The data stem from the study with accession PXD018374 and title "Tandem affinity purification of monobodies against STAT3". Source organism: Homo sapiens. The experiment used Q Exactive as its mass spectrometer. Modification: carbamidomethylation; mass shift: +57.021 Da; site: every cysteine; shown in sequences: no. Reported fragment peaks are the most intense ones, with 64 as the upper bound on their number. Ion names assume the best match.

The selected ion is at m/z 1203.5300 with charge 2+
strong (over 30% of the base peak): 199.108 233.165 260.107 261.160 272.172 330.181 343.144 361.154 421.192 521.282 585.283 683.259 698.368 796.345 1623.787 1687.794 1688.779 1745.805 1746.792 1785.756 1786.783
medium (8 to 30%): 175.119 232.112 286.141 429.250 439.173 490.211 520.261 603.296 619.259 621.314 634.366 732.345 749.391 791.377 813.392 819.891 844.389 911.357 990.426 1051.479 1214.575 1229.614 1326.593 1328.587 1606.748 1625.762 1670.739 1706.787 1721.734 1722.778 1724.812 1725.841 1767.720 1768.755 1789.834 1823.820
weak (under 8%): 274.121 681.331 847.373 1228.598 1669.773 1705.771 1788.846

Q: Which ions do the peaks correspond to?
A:
| m/z | ion |
|---|---|
| 175.119 | y1 |
| 199.108 | internal-TP |
| 232.112 | internal-CV-28 |
| 233.165 | a2 |
| 260.107 | internal-CV |
| 261.160 | b2 |
| 272.172 | y2 |
| 274.121 | internal-IC |
| 343.144 | internal-CVT-18 |
| 361.154 | internal-CVT |
| 421.192 | b3 |
| 439.173 | y3 |
| 520.261 | b4 |
| 585.283 | y5-98 |
| 603.296 | b5-18 |
| 619.259 | y5-64 |
| 621.314 | b5 |
| 683.259 | y5 |
| 698.368 | y6-98 |
| 732.345 | y6-64 |
| 796.345 | y6 |
| 813.392 | y7-98 |
| 844.389 | y15-98^2+ |
| 847.373 | y7-64 |
| 1228.598 | y11-98 |
| 1687.794 | y15-98 |
| 1688.779 | y15-98 M+1 |
| 1706.787 | b15-17 |
| 1785.756 | y15 |
| 1786.783 | y15 M+1 |
| 1788.846 | y16-98 |
| 1789.834 | y16-98 M+1 |

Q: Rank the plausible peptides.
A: FICVTPTTCSNTIDLPM[+15.9949]S[+79.9663]PR, 99%

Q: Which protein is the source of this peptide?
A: Signal transducer and activator of transcription 3 (STAT3, P40763), residues 710 to 729.